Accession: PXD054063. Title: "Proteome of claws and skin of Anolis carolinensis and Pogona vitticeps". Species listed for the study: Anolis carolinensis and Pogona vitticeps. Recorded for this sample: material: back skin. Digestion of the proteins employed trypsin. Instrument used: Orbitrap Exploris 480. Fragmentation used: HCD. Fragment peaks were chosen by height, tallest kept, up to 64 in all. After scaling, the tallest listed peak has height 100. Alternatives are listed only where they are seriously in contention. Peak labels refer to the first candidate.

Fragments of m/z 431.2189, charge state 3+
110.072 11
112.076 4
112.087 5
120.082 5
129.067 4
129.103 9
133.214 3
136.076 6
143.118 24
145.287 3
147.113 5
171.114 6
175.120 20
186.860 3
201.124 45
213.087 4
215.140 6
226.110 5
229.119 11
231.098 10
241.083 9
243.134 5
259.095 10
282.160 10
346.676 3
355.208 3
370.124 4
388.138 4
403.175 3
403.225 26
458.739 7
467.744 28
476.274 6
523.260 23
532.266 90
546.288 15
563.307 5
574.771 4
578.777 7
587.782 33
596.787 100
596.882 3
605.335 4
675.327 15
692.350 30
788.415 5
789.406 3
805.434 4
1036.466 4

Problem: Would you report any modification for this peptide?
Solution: No, nothing to report.

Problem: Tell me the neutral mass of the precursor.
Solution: The expression (m/z − 1.00728) × 3 evaluates to 1290.635 Da.

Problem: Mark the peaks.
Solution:
y1	175.12
y4	563.31
y4²⁺	282.16
y5	692.35
y5²⁺	346.68
y6	805.43
y6²⁺	403.23
y7²⁺	467.74
y8²⁺	532.27
y9²⁺	596.79
b2	229.12
y4-NH3	546.29
y5-NH3	675.33
y6-NH3	788.42
y7-H2O²⁺	458.74
y8-H2O²⁺	523.26
y9-H2O²⁺	587.78
a2	201.12
internal ET-H2O	213.09
internal EL-CO	215.14
internal ET	231.10
internal EE-H2O	241.08
internal EL	243.13
internal EE	259.10
internal EEE-H2O	370.12
internal EEE	388.14
imm R-NH3	112.09

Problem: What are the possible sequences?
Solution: VEEELETMRR
Probability correct: 0.99

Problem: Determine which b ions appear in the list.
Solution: b2.

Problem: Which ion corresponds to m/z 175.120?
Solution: What appears at m/z 175.120 is y1, namely the last residue (R), charge 1+.

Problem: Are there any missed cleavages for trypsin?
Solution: n = 1; after R9.

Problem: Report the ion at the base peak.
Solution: m/z 596.787 corresponds to y9²⁺, i.e. the last 9 residues (EEELETMRR), charge 2+.